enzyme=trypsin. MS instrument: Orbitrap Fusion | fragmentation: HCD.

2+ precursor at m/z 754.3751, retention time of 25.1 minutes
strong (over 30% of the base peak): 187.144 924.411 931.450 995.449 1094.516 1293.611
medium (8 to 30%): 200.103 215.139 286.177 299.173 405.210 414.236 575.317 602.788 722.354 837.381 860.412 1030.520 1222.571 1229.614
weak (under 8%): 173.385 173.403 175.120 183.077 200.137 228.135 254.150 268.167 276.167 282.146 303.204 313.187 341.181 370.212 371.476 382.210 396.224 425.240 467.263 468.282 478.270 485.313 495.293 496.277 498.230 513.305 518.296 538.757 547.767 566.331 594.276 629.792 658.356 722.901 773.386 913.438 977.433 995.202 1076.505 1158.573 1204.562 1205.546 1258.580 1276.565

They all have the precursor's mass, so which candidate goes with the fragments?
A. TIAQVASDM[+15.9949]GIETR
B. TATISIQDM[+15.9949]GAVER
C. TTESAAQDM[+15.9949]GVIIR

A: TIAQVASDM[+15.9949]GIETR. Matching b and y ions: 18 for A, 1 for B and 1 for C.

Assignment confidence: 99%
Fragment ions: 175.120 is y1; 187.144 is a2; 200.103 is internal AQ; 215.139 is b2; 228.135 is internal QV; 268.167 is b3-H2O; 276.167 is y2; 286.177 is b3; 299.173 is internal AQV; 313.187 is internal IAQ; 370.212 is internal AQVA; 396.224 is b4-H2O; 405.210 is y3; 414.236 is b4; 485.313 is a5; 495.293 is b5-H2O; 496.277 is b5-NH3; 498.230 is y9++; 513.305 is b5; 518.296 is y4; 538.757 is y10-H2O++; 547.767 is y10++; 566.331 is b6-H2O; 575.317 is y5; 602.788 is y11-H2O++; 658.356 is y6-CH4SO; 722.354 is y6; 773.386 is y7-CH4SO; 837.381 is y7; 860.412 is y8-CH4SO; 924.411 is y8; 931.450 is y9-CH4SO; 977.433 is y9-H2O; 995.449 is y9; 1030.520 is y10-CH4SO; 1076.505 is y10-H2O; 1094.516 is y10; 1158.573 is y11-CH4SO; 1204.562 is y11-H2O; 1205.546 is y11-NH3; 1222.571 is y11; 1229.614 is y12-CH4SO; 1293.611 is y12